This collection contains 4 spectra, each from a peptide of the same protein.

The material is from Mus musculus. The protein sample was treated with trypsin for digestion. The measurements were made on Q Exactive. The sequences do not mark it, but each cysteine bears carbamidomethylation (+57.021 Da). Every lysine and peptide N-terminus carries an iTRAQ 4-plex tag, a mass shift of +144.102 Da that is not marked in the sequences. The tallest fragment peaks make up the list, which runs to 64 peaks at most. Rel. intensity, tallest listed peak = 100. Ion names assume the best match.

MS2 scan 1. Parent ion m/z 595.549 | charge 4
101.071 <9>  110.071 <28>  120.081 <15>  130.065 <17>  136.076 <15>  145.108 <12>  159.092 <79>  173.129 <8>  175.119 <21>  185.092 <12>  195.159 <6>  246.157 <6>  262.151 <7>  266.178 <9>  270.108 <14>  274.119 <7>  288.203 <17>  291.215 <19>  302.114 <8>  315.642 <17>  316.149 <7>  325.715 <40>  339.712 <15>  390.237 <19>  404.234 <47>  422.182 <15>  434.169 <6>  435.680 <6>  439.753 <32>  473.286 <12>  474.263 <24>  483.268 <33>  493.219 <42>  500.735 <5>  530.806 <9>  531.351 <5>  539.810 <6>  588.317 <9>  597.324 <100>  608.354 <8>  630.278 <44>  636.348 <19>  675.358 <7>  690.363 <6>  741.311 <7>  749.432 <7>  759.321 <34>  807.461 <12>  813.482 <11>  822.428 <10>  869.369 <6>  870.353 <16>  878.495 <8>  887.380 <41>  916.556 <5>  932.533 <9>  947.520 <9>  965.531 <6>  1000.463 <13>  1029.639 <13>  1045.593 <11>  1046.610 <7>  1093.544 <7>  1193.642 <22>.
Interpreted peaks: 175.12 = y1 +R, 262.15 = y2 +S, 422.18 = y3 +C, 493.22 = y4 +A, 630.28 = y5 +H, 315.64 = y5++, 759.32 = y6 +E, 887.38 = y7 +Q, 1000.46 = y8 +L, 500.74 = y8++, 531.35 = b2 +KN, 266.18 = b2++, 339.71 = b3++ +F, 807.46 = b4 +E, 404.23 = b4++, 878.50 = b5 +A, 439.75 = b5++, 965.53 = b6 +S, 483.27 = b6++, 539.81 = b7++ +L, 1193.64 = b8 +D, 597.32 = b8++, 690.36 = b9++ +W, 741.31 = y6-H2O, 869.37 = y7-H2O, 870.35 = y7-NH3, 435.68 = y7-NH3++, 947.52 = b6-H2O, 474.26 = b6-H2O++, 530.81 = b7-H2O++, 588.32 = b8-H2O++, 274.12 = int. DW-CO, 302.11 = int. DW, 316.15 = int. SLD, 101.07 = immonium Q, 110.07 = immonium H, 120.08 = immonium F, 159.09 = immonium W, 145.11 = tag ion
Ranking: {"KNFEASLDWLQEHACSR": "99%"}

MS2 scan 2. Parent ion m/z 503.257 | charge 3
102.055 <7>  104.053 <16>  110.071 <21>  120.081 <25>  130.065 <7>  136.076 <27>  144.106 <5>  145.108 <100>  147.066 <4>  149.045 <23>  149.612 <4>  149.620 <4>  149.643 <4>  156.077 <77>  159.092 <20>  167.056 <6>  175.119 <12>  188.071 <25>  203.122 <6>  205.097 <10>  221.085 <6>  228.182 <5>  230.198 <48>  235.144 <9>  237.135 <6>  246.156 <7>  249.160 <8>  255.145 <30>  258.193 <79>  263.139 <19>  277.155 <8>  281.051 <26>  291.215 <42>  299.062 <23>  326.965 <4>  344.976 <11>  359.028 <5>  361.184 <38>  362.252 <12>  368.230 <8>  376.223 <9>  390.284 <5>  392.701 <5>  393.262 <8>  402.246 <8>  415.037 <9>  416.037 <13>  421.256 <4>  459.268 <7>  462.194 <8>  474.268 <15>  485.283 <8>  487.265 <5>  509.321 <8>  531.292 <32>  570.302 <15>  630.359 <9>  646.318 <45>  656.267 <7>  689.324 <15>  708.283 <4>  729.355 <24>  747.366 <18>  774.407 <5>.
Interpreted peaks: 156.08 = y1 +H, 255.15 = y2 +V, 368.23 = y3 +L, 630.36 = y5 +VY, 246.16 = b1 +T, 361.18 = b2 +D, 474.27 = b3 +I, 531.29 = b4 +G, 646.32 = b5 +D, 747.37 = b6 +T, 237.14 = y2-H2O, 729.36 = b6-H2O, 376.22 = int. VYL, 104.05 = immonium M, 110.07 = immonium H, 136.08 = immonium Y, 145.11 = tag ion
Ranking: {"TDIGDTMVYLVH": "99%"}

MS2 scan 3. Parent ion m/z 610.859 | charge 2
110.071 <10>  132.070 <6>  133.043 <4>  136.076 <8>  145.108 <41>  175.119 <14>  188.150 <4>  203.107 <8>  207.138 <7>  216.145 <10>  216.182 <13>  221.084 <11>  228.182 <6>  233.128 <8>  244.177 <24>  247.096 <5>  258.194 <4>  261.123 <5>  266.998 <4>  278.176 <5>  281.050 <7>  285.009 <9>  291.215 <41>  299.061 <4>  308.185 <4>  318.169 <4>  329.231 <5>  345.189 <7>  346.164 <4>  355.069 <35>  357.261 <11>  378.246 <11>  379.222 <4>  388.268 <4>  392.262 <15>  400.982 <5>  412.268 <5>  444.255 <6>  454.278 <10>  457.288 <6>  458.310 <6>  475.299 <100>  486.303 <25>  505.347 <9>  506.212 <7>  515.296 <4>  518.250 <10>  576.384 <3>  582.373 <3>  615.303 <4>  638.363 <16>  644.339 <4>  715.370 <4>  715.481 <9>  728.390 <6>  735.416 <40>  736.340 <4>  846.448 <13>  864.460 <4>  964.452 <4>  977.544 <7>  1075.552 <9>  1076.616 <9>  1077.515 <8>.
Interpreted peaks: 291.22 = y1 +K, 378.25 = y2 +S, 475.30 = y3 +P, 638.36 = y4 +Y, 735.42 = y5 +P, 864.46 = y6 +E, 977.54 = y7 +L, 244.18 = b1 +V, 357.26 = b2 +L, 486.30 = b3 +E, 457.29 = y3-H2O, 846.45 = y6-H2O, 216.18 = a1, 458.31 = a3, 233.13 = int. PY-CO, 261.12 = int. PY, 136.08 = immonium Y, 145.11 = tag ion
Ranking: {"VLEPYPSK": "99%"}

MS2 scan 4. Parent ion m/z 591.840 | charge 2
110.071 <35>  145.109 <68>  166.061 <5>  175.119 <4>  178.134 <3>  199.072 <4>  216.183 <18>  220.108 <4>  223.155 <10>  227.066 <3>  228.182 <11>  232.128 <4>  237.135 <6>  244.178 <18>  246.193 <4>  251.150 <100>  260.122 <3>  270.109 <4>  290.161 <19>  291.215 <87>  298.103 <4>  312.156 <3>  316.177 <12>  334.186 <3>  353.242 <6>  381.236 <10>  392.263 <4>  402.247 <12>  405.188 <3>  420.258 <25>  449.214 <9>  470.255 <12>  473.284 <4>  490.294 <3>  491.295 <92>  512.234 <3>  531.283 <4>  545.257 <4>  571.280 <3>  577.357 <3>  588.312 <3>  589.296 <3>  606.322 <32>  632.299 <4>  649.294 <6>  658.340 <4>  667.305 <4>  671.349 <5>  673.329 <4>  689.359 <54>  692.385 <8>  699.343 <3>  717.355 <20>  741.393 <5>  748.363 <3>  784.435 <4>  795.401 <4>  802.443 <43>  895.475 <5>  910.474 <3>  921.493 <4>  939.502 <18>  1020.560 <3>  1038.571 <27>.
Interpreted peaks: 175.12 = y1 +R, 588.31 = y5, 689.36 = y6 +T, 802.44 = y7 +L, 939.50 = y8 +H, 470.26 = y8++, 244.18 = b1 +V, 381.24 = b2 +H, 895.48 = b7, 571.28 = y5-NH3, 671.35 = y6-H2O, 784.44 = y7-H2O, 921.49 = y8-H2O, 577.36 = b4-H2O, 216.18 = a1, 353.24 = a2, 110.07 = immonium H, 145.11 = tag ion
Ranking: {"VHLTENGLR": "98%"}

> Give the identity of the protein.
Leucine--tRNA ligase, cytoplasmic (Lars1, Q8BMJ2).

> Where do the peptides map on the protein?
VLEPYPSK (273-280), KNFEASLDWLQEHACSR (561-577), VHLTENGLR (1158-1166), TDIGDTMVYLVH (1167-1178).

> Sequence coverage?
They cover 4% of the protein, 46 of its 1178 residues.